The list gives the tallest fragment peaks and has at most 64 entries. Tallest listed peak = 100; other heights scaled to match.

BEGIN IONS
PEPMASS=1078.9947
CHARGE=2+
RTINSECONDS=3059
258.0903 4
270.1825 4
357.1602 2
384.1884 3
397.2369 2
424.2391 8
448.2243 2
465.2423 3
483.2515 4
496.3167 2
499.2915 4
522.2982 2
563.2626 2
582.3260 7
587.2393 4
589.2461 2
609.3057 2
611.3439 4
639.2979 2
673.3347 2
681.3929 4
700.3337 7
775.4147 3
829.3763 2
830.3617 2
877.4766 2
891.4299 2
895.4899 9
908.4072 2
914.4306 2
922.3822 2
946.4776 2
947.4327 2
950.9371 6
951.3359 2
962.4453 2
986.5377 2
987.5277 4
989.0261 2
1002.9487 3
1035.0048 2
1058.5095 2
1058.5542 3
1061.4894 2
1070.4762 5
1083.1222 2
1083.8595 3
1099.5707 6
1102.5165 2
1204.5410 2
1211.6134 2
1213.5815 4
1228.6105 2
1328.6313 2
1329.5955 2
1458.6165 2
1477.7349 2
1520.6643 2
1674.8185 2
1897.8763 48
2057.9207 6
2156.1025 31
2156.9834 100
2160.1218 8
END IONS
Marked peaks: y4 522.2982 | y7 +NYD 914.4306 | y10 +LAD 1213.5815 | y11 +D 1328.6313 | y16 1897.8763 | y17 +C[+57.0215] 2057.9207 | b3 +VC[+57.0215]P 357.1602 | b5 +TE 587.2393 | b6 +L 700.3337 | b7 +E 829.3763 | b13 1520.6643 | precursor-NH3++ 1070.4762 | precursor 2156.9834
Candidate: VC[+57.0215]PTELEDLADNYDVFTR [99%]
Modifications: carbamidomethylation on C2; Error: +0.8 ppm; Matched intensity: 50%; Cleavages seen: 10 of 17; Source protein: Alkyl hydroperoxide reductase C (CCNA_03012, A0A0H3CDP2); Observed mass: 2155.975 Da; Peptide ends: one end was not made by the enzyme

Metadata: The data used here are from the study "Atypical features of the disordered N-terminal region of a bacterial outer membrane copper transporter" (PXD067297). Taxon: Caulobacter vibrioides NA1000. Caulobacter vibrioides strains with mutated or truncated PcoB (outer membrane copper transporter) and PcoA were compared by proteomics of periplasmic/outer membrane fractions. The study asks how the PcoB N-terminal domain affects PcoA and PcoB abundance and stability. Digestion of the proteins employed trypsin. Recorded on timsTOF Pro.